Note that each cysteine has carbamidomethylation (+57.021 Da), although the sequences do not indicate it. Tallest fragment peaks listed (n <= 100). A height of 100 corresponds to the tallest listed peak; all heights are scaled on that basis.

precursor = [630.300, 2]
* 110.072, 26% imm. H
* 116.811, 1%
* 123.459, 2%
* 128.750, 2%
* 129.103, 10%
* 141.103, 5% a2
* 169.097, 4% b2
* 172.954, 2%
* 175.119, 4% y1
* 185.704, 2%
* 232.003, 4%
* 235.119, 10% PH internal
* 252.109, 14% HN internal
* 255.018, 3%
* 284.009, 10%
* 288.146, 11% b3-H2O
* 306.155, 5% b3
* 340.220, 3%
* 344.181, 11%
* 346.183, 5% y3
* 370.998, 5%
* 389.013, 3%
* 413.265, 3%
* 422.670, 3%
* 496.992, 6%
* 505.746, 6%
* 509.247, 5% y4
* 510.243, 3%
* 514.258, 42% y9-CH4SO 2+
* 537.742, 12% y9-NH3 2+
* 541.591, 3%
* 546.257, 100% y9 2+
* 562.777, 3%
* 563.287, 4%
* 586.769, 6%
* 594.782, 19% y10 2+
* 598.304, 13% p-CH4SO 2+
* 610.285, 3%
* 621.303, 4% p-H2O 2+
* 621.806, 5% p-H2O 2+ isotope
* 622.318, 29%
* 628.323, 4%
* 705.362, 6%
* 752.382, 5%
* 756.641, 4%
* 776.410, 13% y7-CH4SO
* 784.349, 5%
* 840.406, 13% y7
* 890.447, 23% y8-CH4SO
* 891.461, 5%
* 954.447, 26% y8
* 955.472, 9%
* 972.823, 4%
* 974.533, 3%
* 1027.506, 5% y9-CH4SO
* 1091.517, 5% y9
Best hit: APHNAM(+15.99)LYGNR (prob. 99%)
Elemental formula: C53H82N18O16S; Calculated mass: 1258.5877 Da; Matched intensity: 68%; Bonds covered: 7 of 10; Source protein: WD and tetratricopeptide repeats protein 1 (WDTC1, Q8N5D0); Precursor neutral mass: 1258.585 Da

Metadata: Organism(s): Homo sapiens. The protease here was trypsin. Spectra were acquired by HCD fragmentation.